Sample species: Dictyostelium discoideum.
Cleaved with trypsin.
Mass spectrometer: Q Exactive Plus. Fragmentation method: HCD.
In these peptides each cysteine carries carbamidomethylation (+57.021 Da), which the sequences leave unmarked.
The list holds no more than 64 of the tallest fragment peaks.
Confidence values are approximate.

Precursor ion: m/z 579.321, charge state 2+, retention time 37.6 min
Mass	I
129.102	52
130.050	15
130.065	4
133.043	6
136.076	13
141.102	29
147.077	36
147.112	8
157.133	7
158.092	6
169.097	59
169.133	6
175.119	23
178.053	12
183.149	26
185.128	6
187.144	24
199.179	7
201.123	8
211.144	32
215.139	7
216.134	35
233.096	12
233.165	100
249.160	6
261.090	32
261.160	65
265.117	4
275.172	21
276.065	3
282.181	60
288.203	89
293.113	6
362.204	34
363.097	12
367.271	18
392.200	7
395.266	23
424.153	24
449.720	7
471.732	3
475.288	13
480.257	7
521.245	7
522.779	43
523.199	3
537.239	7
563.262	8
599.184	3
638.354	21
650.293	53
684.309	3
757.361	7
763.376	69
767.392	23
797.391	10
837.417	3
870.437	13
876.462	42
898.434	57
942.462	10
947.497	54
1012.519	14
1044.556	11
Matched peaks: [(175.119, "y1 +R"), (288.203, "y2 +L"), (563.262, "y4 +CD"), (650.293, "y5 +S"), (763.376, "y6 +I"), (876.462, "y7 +I"), (947.497, "y8 +A"), (1044.556, "y9 +P"), (522.779, "y9²⁺"), (211.144, "b2 +LP"), (282.181, "b3 +A"), (395.266, "b4 +I"), (870.437, "b8"), (158.092, "y1-NH3"), (183.149, "a2"), (367.271, "a4"), (363.097, "internal-SCD"), (133.043, "Imm-C(cam)")]
Ranking: {"LPAIISCDLR": 0.99}
Chemical formula: C50H88N14O15S; Calculated mass: 1156.6274 Da; Bonds covered: 8 of 9; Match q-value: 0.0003; Source protein: Electron transfer flavoprotein subunit beta (etfb, Q54YZ4); Protein positions: 172-181; Organism: Dictyostelium discoideum; Stretches of unproven order: C7-D8
Likely interfering peptide: FLMEYISKQ/2 at m/z 579.80, with y1 147.077, b2 261.160, y2 275.172, y3 362.204, b3 392.200, y4 475.288, b4 521.245, y5 638.354, b5 684.309, y6 767.392, b6 797.391, y7 898.434, b8 1012.519